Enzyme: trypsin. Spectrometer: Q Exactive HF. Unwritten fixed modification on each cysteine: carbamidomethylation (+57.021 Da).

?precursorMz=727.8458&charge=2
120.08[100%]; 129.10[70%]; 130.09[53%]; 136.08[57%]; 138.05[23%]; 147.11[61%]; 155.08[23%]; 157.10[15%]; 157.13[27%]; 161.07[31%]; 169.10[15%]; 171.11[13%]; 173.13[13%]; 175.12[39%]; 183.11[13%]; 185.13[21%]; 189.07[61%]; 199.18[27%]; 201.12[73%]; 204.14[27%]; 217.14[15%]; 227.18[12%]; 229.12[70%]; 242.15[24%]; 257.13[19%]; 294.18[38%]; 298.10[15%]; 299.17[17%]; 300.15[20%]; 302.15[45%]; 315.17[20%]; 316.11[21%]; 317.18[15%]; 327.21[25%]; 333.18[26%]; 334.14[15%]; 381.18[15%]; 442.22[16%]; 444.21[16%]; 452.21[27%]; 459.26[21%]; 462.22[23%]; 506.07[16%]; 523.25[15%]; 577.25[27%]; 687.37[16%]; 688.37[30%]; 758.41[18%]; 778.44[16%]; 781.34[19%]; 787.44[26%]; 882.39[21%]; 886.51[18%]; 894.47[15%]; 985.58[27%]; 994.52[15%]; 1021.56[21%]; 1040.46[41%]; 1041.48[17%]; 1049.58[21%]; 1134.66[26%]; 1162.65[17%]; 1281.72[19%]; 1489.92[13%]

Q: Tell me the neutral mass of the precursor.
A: The neutral mass is 1453.677 Da, from (m/z − 1.00728) × 2.

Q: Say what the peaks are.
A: 120.08 imm. F; 129.10 y(1)-H2O; 130.09 y(1)-NH3; 147.11 y(1); 161.07 a(2); 189.07 b(2); 204.14 y(2); 298.10 internal-EEG-H2O; 302.15 b(3); 315.17 y(3)-H2O; 316.11 internal-EEG; 333.18 y(3); 444.21 y(4)-H2O; 462.22 y(4); 577.25 y(5); 781.34 y(7); 882.39 y(8); 1040.46 y(10)

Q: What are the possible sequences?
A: GMIIGTTGFDEEGK
Probability: 0.99

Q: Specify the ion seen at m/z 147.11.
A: m/z 147.11 is identified as y(1), representing the last residue (K), charge 1+.

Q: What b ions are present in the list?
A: b2 and b3.

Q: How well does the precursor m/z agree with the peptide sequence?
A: Against the calculated m/z of 727.8452, the error is +0.8 ppm.

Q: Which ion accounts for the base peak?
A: m/z 120.08 is assigned as imm. F, that is, the immonium ion of phenylalanine.